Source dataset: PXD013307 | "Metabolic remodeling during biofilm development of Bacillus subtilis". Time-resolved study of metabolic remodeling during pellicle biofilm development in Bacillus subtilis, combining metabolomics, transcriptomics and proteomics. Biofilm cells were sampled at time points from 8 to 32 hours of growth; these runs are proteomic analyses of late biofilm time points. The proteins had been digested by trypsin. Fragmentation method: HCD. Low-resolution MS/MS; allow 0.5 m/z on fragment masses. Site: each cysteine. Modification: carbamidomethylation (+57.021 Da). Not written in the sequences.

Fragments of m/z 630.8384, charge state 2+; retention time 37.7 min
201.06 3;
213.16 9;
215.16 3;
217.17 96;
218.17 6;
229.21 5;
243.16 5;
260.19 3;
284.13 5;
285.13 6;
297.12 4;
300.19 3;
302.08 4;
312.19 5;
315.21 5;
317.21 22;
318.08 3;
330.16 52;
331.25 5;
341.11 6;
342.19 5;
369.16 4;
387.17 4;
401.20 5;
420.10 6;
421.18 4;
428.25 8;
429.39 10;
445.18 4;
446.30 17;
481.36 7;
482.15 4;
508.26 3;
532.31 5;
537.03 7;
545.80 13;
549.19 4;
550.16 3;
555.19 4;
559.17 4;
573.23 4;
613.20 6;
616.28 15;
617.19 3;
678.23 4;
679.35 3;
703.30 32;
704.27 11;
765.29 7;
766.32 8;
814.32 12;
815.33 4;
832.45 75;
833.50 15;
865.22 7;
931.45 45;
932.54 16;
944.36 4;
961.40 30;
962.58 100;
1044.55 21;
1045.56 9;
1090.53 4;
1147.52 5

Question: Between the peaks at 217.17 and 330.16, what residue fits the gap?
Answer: The gap amounts to 112.99; the matching residue is leucine or isoleucine (L/I) at residue mass 113.08.

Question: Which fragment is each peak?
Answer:
| m/z | ion |
|---|---|
| 260.19 | y2 +LK |
| 317.21 | y3 +G |
| 446.30 | y4 +E |
| 616.28 | y6 +GI |
| 703.30 | y7 +S |
| 832.45 | y8 +E |
| 931.45 | y9 +V |
| 1044.55 | y10 +L |
| 217.17 | b2 +SE |
| 330.16 | b3 +L |
| 429.39 | b4 +V |
| 944.36 | b9 |
| 243.16 | y2-NH3 |
| 428.25 | y4-H2O |
| 312.19 | b3-H2O |
| 302.08 | a3 |
| 401.20 | a4 |
| 617.19 | y6 iso1 |
| 704.27 | y7 iso1 |
| 833.50 | y8 iso1 |
| 932.54 | y9 iso1 |
| 1045.56 | y10 iso1 |

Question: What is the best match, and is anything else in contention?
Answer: SELVESGIEGLK
Estimated confidence: 99%
Other contenders: n/a

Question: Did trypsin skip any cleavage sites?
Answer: No missed cleavages.

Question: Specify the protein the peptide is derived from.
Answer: Uncharacterized protein YbcI (ybcI, O34380), residues 70 to 81.

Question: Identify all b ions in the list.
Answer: b2, b3, b4 and b9.